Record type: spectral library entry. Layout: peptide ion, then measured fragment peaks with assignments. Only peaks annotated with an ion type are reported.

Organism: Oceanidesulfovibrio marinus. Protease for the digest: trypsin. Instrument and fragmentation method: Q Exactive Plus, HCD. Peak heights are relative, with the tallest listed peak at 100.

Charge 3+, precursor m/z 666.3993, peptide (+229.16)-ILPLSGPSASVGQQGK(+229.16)
157.10: 11 internal-VG
167.08: 16 internal-PS-H2O
185.09: 8 internal-PS
186.09: 13 internal-GQ
230.17: 16 intact tag
343.25: 13 b1
365.21: 7 y5-NH3 2+
376.27: 20 y1
433.30: 100 y2
456.34: 39 b2
544.33: 8 y3-NH3
561.35: 48 y3
672.39: 7 y4-NH3
689.41: 19 y4
729.41: 13 y5-NH3
746.43: 86 y5
753.51: 33 b5
792.52: 9 b6-H2O
810.53: 49 b6
845.50: 13 y6
932.54: 14 y7
1134.67: 14 b10-H2O
1152.68: 10 b10
Probability: 0.99

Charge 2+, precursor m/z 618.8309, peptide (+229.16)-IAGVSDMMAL
104.05: 100 imm M
132.10: 17 y1
175.09: 7 internal-MA-CO
203.07: 9 internal-SD
203.08: 9 internal-MA
203.14: 28 y2
230.17: 24 intact tag
315.26: 3 a1
343.25: 9 b1
414.29: 4 b2
471.31: 12 b3
570.38: 17 b4
657.41: 3 b5
772.44: 98 b6
875.49: 4 a7
903.48: 59 b7
1034.52: 7 b8
Probability: 0.99

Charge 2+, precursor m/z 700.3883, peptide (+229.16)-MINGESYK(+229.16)
230.17: 100 intact tag
333.21: 23 a1
361.21: 68 b1
376.27: 42 y1
446.30: 10 a2
474.29: 33 b2
539.34: 12 y2
588.34: 20 b3
626.37: 28 y3
691.38: 17 parent-H2O 2+
691.87: 50 parent-NH3 2+
774.40: 19 b5
812.43: 19 y5
861.43: 10 b6
926.48: 33 y6
1024.50: 6 b7
1039.56: 29 y7
Probability: 0.99

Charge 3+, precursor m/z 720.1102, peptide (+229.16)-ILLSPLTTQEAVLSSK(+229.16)
230.11: 21 internal-TQ
230.17: 15 intact tag
258.11: 24 internal-QE
329.15: 12 internal-QEA
359.16: 17 internal-TQE
376.27: 56 y1
463.31: 62 y2
550.34: 100 y3
569.42: 17 b3
638.44: 10 b4-H2O
656.45: 47 b4
762.49: 23 y5
833.53: 15 y6
866.59: 34 b6
962.57: 7 y7
967.64: 25 b7
1068.69: 11 b8
Probability: 0.99